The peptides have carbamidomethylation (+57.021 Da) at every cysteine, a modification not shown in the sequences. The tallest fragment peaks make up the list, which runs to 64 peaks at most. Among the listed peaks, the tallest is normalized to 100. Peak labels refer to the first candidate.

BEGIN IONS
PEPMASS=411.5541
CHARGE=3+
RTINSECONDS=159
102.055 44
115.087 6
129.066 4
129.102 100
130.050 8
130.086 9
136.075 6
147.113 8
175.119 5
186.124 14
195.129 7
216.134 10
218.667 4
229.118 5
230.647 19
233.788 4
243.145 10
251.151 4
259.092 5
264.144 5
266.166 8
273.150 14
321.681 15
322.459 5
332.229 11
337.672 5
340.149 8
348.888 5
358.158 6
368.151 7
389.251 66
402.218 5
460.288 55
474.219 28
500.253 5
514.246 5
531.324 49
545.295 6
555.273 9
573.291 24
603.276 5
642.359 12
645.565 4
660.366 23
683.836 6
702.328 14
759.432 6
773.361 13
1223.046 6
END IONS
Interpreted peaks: 102.06 [imm E], 129.07 [AG internal], 129.10 [y1-H2O], 130.09 [y1-NH3], 147.11 [y1], 186.12 [GK internal], 195.13 [y4++], 216.13 [b2], 229.12 [EV internal], 230.65 [y5++], 243.15 [GGK internal], 259.09 [EE internal], 266.17 [y6++], 321.68 [y7-H2O++], 332.23 [y3], 340.15 [EEV-H2O internal], 358.16 [EEV internal], 389.25 [y4], 460.29 [y5], 474.22 [b4], 500.25 [y10-H2O++], 531.32 [y6], 545.30 [a5], 555.27 [b5-H2O], 573.29 [b5], 642.36 [y7-H2O], 660.37 [y7], 702.33 [b6], 759.43 [y8], 773.36 [b7]
Candidate peptides:
* SKEEVEAAGGKK - 0.99
Calculated mass: 1231.6408 Da
Error: -0.3 ppm
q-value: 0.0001
Source protein: RRM domain-containing protein (AXG93_2265s1100, A0A176WEH1)
Taxon: Marchantia polymorpha
Precursor neutral mass: 1231.640 Da
Order taken from the database: S1-K2, G10-K11

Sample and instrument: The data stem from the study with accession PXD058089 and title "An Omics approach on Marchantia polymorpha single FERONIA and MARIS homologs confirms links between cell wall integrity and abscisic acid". Sample source (organism): Marchantia polymorpha. The sample: run type: fraction series; material: thallus with rhizoids; pooled conditions: Tak-1, Tak-2, Mpfer-1, Mpmri-1; extract: strong cation exchange fractionation; fraction: SCX fraction 7. Digestion was done with trypsin. Setup: Q Exactive Plus, HCD.